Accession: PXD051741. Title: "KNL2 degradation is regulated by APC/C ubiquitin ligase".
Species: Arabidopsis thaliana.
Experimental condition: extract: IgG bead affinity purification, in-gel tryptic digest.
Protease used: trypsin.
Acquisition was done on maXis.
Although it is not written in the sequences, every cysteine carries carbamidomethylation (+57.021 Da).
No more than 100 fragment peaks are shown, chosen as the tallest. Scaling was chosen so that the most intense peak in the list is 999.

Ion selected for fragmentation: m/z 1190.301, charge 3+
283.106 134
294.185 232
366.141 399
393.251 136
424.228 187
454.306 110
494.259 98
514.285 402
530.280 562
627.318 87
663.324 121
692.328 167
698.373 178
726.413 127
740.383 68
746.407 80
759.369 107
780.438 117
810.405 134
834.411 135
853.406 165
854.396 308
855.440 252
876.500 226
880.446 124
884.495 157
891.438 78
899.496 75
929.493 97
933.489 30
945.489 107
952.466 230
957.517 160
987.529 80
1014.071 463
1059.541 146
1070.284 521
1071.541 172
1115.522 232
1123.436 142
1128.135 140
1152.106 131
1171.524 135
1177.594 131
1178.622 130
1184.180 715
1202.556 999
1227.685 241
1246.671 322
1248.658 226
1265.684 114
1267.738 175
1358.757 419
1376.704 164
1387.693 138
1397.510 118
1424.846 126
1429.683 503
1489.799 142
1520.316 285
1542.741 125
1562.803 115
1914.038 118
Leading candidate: VLESTPEVVSLLLAGLEYLINISYVDDTEVFK (fairly confident)
Cleavages seen: 13 of 31 | Neutral mass: 3567.881 Da | Residues the ladder does not order: V1-T5, P6-V8, V9-L12, L13-A14, G15-Y18, N21-I22, D26-E29, F31-K32
Ion assignments: 294.19 y2+ | 393.25 y3+ | 454.31 int LINI | 530.28 b5+ | 853.41 y7+ | 855.44 b8+ | 952.47 y8+ | 1059.54 y18++ | 1115.52 y9+ | 1202.56 y10+ | 1267.74 b12+ | 1429.68 y12+ | 1520.32 y27++ | 1542.74 y13+ | 1914.04 b18+